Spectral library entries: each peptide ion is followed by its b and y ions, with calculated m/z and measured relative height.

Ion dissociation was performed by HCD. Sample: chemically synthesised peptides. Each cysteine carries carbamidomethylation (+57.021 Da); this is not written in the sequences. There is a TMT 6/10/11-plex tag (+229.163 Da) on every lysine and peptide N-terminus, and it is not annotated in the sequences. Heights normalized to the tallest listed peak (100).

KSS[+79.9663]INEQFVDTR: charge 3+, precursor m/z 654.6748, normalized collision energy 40
1008.47 <2> y8
894.43 <2> y7
765.39 <2> y6
663.35 <2> b7 2+
637.33 <3> y5
587.43 <3> b1
534.80 <2> b5 2+
490.26 <1> y4
391.19 <2> y3
337.73 <5> b2 2+
294.22 <4> b1 2+
276.17 <100> y2
175.12 <23> y1

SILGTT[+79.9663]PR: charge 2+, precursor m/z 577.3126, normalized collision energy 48
701.44 <3> b5
600.39 <22> b4
543.37 <22> b3
430.29 <49> b2
317.20 <59> b1
272.17 <100> y2
175.12 <74> y1

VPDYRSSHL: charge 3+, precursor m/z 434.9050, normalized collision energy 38
974.47 <2> y8
877.42 <1> y7
762.39 <3> y6
704.38 <2> b4
599.33 <2> y5
586.31 <5> b8 2+
541.32 <100> b3
517.78 <17> b7 2+
487.74 <3> y8 2+
474.26 <6> b6 2+
443.22 <3> y4
430.75 <8> b5 2+
426.29 <2> b2
381.70 <34> y6 2+
356.19 <1> y3
329.24 <72> b1
269.16 <8> y2
132.10 <15> y1

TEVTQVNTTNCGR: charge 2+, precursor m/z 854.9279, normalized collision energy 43
1249.60 <10> y11
1150.53 <12> y10
921.42 <7> y8
887.50 <16> b6
822.35 <11> y7
788.44 <45> b5
708.31 <8> y6
660.38 <27> b4
607.26 <10> y5
559.33 <41> b3
506.21 <7> y4
460.26 <100> b2
392.17 <13> y3
331.22 <40> b1
232.14 <11> y2
175.12 <42> y1

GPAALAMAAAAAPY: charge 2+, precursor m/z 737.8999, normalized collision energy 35
1196.67 <4> b12
1125.63 <18> b11
1054.59 <17> b10
983.55 <17> b9
912.52 <17> b8
841.48 <17> b7
710.44 <70> b6
526.32 <16> b4
455.28 <4> b3
350.17 <8> y3
287.19 <2> b1
279.13 <100> y2
182.08 <3> y1

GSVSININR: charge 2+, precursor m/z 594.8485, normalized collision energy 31
1014.58 <52> b8
902.51 <10> y8
900.54 <34> b7
815.47 <12> y7
787.45 <100> b6
716.40 <22> y6
673.41 <35> b5
560.32 <45> b4
516.29 <7> y4
473.29 <13> b3
402.25 <5> y3
374.22 <13> b2
289.16 <7> y2
287.19 <5> b1
175.12 <66> y1

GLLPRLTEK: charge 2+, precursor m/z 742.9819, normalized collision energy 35
1109.69 <21> b8
1085.69 <6> y7
980.65 <4> b7
972.60 <20> y6
875.55 <3> y5
766.51 <15> b5
719.45 <29> y4
606.37 <20> y3
599.89 <5> y8 2+
555.35 <14> b8 2+
543.35 <8> y7 2+
513.36 <100> b3
505.32 <20> y2
490.83 <3> b7 2+
486.81 <30> y6 2+
400.28 <96> b2
383.76 <7> b5 2+
376.28 <75> y1
287.19 <27> b1

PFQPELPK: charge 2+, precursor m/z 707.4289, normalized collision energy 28
1087.63 <4> y7
941.53 <22> b6
940.57 <5> y6
828.45 <18> b5
812.51 <82> y5
715.46 <4> y4
602.35 <100> b3
586.41 <19> y3
474.29 <23> b2
473.33 <82> y2
376.28 <9> y1
327.22 <1> b1

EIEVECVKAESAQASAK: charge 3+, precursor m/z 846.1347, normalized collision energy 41
1448.85 <2> y10
1445.81 <2> b8
1091.59 <11> y9
1088.55 <8> b7
1045.55 <4> b15 2+
1033.05 <1> y15 2+
1020.55 <7> y8
1002.03 <2> b14 2+
989.48 <17> b6
968.53 <2> y14 2+
966.51 <6> b13 2+
919.00 <3> y13 2+
902.48 <4> b12 2+
891.51 <13> y7
866.96 <6> b11 2+
854.48 <3> y12 2+
829.45 <24> b5
823.45 <9> b10 2+
804.48 <9> y6
774.46 <2> y11 2+
758.93 <7> b9 2+
733.44 <12> y5
724.93 <5> y10 2+
723.41 <14> b8 2+
700.41 <26> b4
605.38 <26> y4
601.34 <75> b3
534.34 <32> y3
472.30 <35> b2
447.31 <26> y2
376.28 <46> y1
359.21 <100> b1

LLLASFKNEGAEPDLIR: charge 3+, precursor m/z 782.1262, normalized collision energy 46
1113.55 <4> y10
999.51 <3> y9
972.55 <2> b14 2+
874.56 <2> b6
870.47 <12> y8
866.51 <2> b12 2+
813.45 <2> y7
801.98 <2> b11 2+
766.47 <6> b10 2+
742.41 <2> y6
737.96 <4> b9 2+
727.49 <11> b5
673.43 <3> b8 2+
640.46 <20> b4
616.41 <5> b7 2+
613.37 <43> y5
569.42 <33> b3
516.31 <3> y4
456.34 <68> b2
401.29 <93> y3
343.25 <100> b1
288.20 <11> y2
175.12 <90> y1